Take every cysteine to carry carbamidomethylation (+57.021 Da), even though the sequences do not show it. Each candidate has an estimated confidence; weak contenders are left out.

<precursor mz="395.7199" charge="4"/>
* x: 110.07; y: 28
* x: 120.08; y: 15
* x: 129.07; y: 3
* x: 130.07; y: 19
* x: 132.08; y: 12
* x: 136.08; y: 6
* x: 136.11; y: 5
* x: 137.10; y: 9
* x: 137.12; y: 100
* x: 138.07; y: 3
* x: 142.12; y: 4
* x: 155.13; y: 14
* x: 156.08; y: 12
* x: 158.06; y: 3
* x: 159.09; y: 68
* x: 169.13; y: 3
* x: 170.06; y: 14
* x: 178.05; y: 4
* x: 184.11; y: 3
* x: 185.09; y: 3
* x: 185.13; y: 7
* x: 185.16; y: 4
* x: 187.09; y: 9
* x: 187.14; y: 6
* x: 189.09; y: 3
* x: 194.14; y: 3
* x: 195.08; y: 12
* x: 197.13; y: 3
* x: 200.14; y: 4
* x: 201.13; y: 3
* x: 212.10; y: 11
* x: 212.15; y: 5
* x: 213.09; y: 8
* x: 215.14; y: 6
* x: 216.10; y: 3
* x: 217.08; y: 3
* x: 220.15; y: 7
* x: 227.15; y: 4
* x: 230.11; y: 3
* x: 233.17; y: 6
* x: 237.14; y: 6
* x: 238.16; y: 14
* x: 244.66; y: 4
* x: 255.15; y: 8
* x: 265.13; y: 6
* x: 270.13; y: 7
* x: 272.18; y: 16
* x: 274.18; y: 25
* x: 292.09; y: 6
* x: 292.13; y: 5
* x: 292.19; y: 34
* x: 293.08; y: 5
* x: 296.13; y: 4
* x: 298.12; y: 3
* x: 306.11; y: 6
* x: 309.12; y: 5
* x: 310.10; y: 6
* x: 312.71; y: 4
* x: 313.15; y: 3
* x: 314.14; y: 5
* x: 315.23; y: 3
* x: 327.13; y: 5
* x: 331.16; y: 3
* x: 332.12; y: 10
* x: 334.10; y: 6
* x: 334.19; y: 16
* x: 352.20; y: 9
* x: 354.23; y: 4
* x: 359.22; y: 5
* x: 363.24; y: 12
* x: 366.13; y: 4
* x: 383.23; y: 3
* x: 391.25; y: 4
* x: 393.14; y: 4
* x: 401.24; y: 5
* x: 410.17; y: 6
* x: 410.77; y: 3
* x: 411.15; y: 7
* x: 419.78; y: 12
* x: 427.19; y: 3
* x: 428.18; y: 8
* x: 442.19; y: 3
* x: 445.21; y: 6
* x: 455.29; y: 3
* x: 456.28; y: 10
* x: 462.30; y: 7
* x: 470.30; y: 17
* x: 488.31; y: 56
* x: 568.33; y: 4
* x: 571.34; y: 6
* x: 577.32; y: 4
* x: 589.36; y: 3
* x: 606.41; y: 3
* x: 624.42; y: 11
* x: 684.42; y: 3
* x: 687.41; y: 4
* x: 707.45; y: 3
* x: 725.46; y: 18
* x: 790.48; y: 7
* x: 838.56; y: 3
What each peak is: Imm-H (110.07); y1-H2O (137.12); y1 (155.13); Imm-W (159.09); a2 (184.11); b2-NH3 (195.08); b2 (212.10); y4++ (244.66); y2-H2O (274.18); y2 (292.19); int PDT-H2O (296.13); b3-H2O (309.12); b3-NH3 (310.10); y5++ (312.71); int PDT (314.14); b3 (327.13); int PVH (334.19); y6-H2O++ (354.23); y6++ (363.24); y3 (391.25); b4-H2O (410.17); y7-H2O++ (410.77); b4-NH3 (411.15); y7++ (419.78); b4 (428.18); int PDTQ (442.19); y4-H2O (470.30); y4 (488.31); y9-NH3++ (568.33); y5 (624.42); y6-H2O (707.45); y6 (725.46); y7 (838.56)
Rank 1: NPDTQWITK[Label:13C(6)15N(2)]PVHK[Label:13C(6)15N(2)]
Posterior probability: 0.99
Runners-up: none
Theoretical neutral mass: 1578.8489 Da
Cleavages seen: 10 of 12
Protein: Large ribosomal subunit protein eL15 (RPL15, P61313)
Location: 145-157
Organism: Homo sapiens
Measured neutral mass: 1578.850 Da
Residues whose order the peaks leave open: N1-P2, Q5-W6

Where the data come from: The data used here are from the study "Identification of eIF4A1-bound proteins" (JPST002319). Derived from Homo sapiens. Experimental condition: strain: HEK293; material: cells; extract: streptavidin pulldown; silac mix: light naive cells vs heavy SBP-tagged eIF4A1-expressing cells. Protease used: trypsin. The measurements were made on Q Exactive.